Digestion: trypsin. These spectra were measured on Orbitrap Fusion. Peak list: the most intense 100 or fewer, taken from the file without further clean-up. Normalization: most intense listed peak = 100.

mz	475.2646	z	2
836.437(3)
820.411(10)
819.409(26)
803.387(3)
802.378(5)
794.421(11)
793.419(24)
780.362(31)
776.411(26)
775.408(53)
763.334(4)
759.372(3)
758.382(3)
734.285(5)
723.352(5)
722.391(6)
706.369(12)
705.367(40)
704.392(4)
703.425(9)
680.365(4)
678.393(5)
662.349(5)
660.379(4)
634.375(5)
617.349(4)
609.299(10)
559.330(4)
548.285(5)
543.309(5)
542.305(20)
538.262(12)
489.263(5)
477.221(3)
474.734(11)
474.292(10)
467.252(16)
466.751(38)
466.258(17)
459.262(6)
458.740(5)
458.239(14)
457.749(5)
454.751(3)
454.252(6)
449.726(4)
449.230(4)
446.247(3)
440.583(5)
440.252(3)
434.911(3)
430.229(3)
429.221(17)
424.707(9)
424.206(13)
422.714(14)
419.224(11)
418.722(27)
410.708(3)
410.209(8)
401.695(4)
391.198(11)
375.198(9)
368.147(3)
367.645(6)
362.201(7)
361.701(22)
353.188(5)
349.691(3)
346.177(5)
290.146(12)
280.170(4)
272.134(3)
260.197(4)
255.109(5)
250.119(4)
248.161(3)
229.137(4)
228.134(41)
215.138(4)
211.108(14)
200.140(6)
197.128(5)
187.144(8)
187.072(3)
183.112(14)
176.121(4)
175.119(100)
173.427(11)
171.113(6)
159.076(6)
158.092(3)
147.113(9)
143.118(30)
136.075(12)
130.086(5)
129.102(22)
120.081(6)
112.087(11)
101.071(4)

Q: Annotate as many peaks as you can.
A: 175.119: y1, 775.408: b6, 228.134: b2, 705.367: y5-NH3, 466.751: precursor-NH3++, 418.722: y6++, 819.409: y6-NH3, 776.411: b6 isotope, 361.701: y5++, 542.305: y4-NH3, 429.221: y3-NH3, 466.258: precursor-H2O++, 467.252: precursor-NH3++ isotope, 211.108: b2-NH3, 706.369: y5-NH3 isotope, 136.075: Y immonium, 290.146: y2, 391.198: b3, 419.224: y6++ isotope, 112.087: R-NH3 immonium, 820.411: y6-NH3 isotope, 410.209: y6-NH3++, 362.201: y5++ isotope, 200.140: a2, 722.391: y5, 548.285: YLRD internal, 543.309: y4-NH3 isotope, 353.188: y5-NH3++, 660.379: b5, 176.121: y1 isotope, 559.330: y4, 280.170: y4++, 229.137: b2 isotope, 410.708: y6-NH3++ isotope, 158.092: y1-NH3, 272.134: y2-H2O, 758.382: b6-NH3, 446.247: y3, 836.437: y6, 430.229: y3-NH3 isotope

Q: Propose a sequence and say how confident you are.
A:
- LNYLRDR [0.98]

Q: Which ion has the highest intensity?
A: m/z 175.119 = y1; the last residue (R), charge 1+.